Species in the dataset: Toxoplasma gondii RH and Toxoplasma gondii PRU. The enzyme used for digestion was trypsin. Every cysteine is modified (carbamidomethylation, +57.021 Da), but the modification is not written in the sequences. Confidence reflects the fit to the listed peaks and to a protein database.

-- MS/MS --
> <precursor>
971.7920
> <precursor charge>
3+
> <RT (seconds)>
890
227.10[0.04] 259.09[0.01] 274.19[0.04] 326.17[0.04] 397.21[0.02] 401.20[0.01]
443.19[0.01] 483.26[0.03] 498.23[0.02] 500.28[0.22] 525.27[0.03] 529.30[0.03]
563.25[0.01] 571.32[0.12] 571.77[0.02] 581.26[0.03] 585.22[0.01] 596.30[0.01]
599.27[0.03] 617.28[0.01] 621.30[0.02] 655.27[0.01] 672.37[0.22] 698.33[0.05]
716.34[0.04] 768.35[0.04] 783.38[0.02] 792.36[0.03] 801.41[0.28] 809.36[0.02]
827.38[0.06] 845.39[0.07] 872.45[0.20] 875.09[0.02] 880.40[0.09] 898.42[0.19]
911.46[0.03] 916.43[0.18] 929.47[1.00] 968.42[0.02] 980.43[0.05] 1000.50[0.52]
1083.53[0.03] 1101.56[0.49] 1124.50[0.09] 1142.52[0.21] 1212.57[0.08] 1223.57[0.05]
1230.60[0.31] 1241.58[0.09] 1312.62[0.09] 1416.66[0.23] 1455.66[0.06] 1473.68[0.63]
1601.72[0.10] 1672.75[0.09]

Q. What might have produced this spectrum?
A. {"EEEKTVEAPEVAQGGEETAGAETAPEVR": 0.99}

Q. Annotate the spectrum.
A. int. PE at 227.10, b2 at 259.09, y2 at 274.19, int. PEV at 326.17, int. VEAP at 397.21, y7 2+ at 401.20, y4-NH3 at 483.26, y4 at 500.28, int. PEVAQ at 525.27, b10-NH3 2+ at 563.25, y5 at 571.32, b10 2+ at 571.77, b5-H2O at 599.27, b5 at 617.28, b11 2+ at 621.30, y6 at 672.37, b6-H2O at 698.33, b6 at 716.34, y7-H2O at 783.38, y16-H2O 2+ at 792.36, y7 at 801.41, b7-H2O at 827.38, b7 at 845.39, y8 at 872.45, b8-H2O at 898.42, y9-H2O at 911.46, b8 at 916.43, y9 at 929.47, y10 at 1000.50, y11-H2O at 1083.53, y11 at 1101.56, b10-H2O at 1124.50, b10 at 1142.52, y12-H2O at 1212.57, b11-H2O at 1223.57, y12 at 1230.60, b11 at 1241.58, b12 at 1312.62, y14 at 1416.66, y15-H2O at 1455.66, y15 at 1473.68, y16 at 1601.72, y17 at 1672.75

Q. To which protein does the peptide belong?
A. DnaK family protein (BN1205_070540, B9QLT2, Toxoplasma gondii), residues 527 to 554.

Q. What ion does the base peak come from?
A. The ion y9 gives the peak at m/z 929.47; it corresponds to the last 9 residues (GAETAPEVR), charge 1+.